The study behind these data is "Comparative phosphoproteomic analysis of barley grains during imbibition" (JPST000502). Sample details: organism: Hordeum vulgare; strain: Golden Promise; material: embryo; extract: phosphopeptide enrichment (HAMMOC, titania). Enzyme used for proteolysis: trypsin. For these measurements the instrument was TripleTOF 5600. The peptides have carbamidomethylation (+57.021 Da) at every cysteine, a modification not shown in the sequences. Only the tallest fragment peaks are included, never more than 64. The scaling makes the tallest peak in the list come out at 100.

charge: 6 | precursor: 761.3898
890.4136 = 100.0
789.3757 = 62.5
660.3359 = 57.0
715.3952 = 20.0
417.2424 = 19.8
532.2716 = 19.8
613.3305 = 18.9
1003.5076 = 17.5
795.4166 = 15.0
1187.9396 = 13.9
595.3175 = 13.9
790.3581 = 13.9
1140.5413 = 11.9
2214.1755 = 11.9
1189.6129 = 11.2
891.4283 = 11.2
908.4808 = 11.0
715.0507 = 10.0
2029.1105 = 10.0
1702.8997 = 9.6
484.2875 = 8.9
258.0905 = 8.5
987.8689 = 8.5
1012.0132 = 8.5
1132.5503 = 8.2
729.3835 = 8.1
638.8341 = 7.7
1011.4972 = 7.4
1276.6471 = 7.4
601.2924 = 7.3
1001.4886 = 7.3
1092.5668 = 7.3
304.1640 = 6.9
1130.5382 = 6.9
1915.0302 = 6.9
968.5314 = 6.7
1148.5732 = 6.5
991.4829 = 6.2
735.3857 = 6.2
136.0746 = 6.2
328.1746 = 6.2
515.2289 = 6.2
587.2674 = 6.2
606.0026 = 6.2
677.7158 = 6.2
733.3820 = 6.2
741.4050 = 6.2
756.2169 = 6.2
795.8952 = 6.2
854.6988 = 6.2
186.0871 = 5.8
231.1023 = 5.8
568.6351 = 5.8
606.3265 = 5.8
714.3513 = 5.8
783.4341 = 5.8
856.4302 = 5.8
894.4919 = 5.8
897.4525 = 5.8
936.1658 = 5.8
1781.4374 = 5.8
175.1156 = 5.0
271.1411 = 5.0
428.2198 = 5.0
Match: RVVEEVANAHGGRVDILVNNAAEQYVRPCITEITEQDLER
Probability correct: 0.99
Alternatives: none close
Theoretical neutral mass: 4562.2936 Da
Precursor error: +0.3 ppm
Explained intensity: 63%
Cleavages seen: 21 of 39
Measured neutral mass: 4562.295 Da
Interpreted peaks:
| m/z | ion |
|---|---|
| 136.0746 | imm Y |
| 175.1156 | y1+ |
| 186.0871 | AN internal |
| 258.0905 | PC internal |
| 304.1640 | y2+ |
| 417.2424 | y3+ |
| 484.2875 | b4+ |
| 532.2716 | y4+ |
| 595.3175 | b5-H2O+ |
| 606.0026 | b17+++ |
| 613.3305 | b5+ |
| 660.3359 | y5+ |
| 714.3513 | PCITEI internal |
| 715.0507 | b20+++ |
| 729.3835 | b14-NH3++ |
| 783.4341 | b7+ |
| 789.3757 | y6+ |
| 795.4166 | b15++ |
| 890.4136 | y7+ |
| 908.4808 | b17++ |
| 968.5314 | b9+ |
| 1003.5076 | y8+ |
| 1011.4972 | y16++ |
| 1132.5503 | y9+ |
| 1702.8997 | b16+ |
| 1915.0302 | b18+ |
| 2029.1105 | b19+ |
| 2214.1755 | b21+ |